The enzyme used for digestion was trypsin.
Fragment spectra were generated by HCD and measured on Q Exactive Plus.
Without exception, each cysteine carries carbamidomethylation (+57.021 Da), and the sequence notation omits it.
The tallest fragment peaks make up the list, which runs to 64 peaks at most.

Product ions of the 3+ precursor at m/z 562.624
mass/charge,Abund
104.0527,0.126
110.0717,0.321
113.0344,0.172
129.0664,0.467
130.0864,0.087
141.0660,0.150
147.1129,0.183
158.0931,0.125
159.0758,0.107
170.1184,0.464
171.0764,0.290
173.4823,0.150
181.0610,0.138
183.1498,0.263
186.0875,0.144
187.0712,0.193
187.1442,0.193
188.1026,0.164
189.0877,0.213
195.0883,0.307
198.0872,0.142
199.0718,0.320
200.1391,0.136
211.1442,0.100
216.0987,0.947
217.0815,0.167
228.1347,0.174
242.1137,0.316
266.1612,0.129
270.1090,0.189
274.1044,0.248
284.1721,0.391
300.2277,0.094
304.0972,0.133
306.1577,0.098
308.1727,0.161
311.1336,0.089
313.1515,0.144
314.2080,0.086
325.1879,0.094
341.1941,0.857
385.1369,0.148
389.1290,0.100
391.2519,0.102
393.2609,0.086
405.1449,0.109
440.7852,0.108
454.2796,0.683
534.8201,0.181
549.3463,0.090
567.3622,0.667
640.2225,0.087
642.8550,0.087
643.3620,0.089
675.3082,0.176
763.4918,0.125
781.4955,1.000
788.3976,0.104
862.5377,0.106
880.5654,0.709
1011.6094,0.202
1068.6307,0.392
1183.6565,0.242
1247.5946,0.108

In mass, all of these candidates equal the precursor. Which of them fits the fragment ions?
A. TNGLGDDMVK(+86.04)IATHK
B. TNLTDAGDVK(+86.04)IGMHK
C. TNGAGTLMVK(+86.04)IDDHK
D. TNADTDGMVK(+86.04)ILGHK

Option D, TNADTDGMVK(+86.04)ILGHK. Number of matched b and y ions: 3 for A, 3 for B, 3 for C and 15 for D.

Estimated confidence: 0.90
Peak annotations:
- imm M, 104.0527
- imm H, 110.0717
- y(1)-NH3, 130.0864
- y(1), 147.1129
- internal NA-CO, 158.0931
- internal AD-CO, 159.0758
- internal NA, 186.0875
- internal AD, 187.0712
- a(2), 188.1026
- internal DT-CO, 189.0877
- internal GH, 195.0883
- b(2)-H2O, 198.0872
- b(2)-NH3, 199.0718
- b(2), 216.0987
- internal DT, 217.0815
- y(2)-H2O, 266.1612
- b(3)-NH3, 270.1090
- internal TDG, 274.1044
- y(2), 284.1721
- internal DGM, 304.0972
- internal LGH, 308.1727
- internal VK(+86.04), 314.2080
- y(3), 341.1941
- b(4)-NH3, 385.1369
- internal DTDG, 389.1290
- y(6)^2+, 391.2519
- internal TDGM, 405.1449
- y(7)^2+, 440.7852
- y(4), 454.2796
- y(9)^2+, 534.8201
- y(5), 567.3622
- y(11)^2+, 642.8550
- y(11)^2+ isotope, 643.3620
- y(6), 781.4955
- y(7), 880.5654
- y(8), 1011.6094
- y(9), 1068.6307
- y(10), 1183.6565